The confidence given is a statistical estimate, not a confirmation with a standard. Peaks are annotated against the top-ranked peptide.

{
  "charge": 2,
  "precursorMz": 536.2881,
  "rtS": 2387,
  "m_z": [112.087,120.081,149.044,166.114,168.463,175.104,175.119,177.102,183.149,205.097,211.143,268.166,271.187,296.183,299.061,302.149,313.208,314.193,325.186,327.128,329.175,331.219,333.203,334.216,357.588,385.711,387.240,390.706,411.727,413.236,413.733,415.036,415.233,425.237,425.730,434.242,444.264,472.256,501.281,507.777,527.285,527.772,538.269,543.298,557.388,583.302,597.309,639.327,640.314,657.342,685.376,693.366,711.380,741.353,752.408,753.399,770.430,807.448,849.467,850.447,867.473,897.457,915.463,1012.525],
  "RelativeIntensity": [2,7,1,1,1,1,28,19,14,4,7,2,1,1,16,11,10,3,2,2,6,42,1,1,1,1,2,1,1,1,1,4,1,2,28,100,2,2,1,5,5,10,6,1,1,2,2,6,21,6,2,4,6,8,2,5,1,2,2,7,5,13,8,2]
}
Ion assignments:
112.087  immonium R-NH3
120.081  immonium F
175.119  y1
177.102  a2
183.149  PL-CO internal
205.097  b2
211.143  PL internal
268.166  PLG internal
302.149  b3
313.208  y2-H2O
314.193  y2-NH3
325.186  PLGG internal
327.128  GGPD internal
329.175  y6 2+
331.219  y2
387.240  a4
415.233  b4
425.237  y8-H2O 2+
425.730  y8-NH3 2+
434.242  y8 2+
472.256  b5
507.777  y9 2+
527.285  precursor-H2O 2+
527.772  precursor-NH3 2+
543.298  y4
639.327  y6-H2O
640.314  y6-NH3
657.342  y6
741.353  b8
752.408  y7-H2O
753.399  y7-NH3
770.430  y7
849.467  y8-H2O
850.447  y8-NH3
867.473  y8
897.457  b9
Top candidate: GFPLGGPDRR
Posterior probability: 99%
PTMs: none | Chemical formula: C47H74N16O13 | Theoretical neutral mass: 1070.5621 Da | Mass error: -0.4 ppm | Explained intensity: 84% | Order not shown by the fragments: P7-D8

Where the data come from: Species: Homo sapiens. The proteins were cleaved with trypsin. Fragmentation | HCD.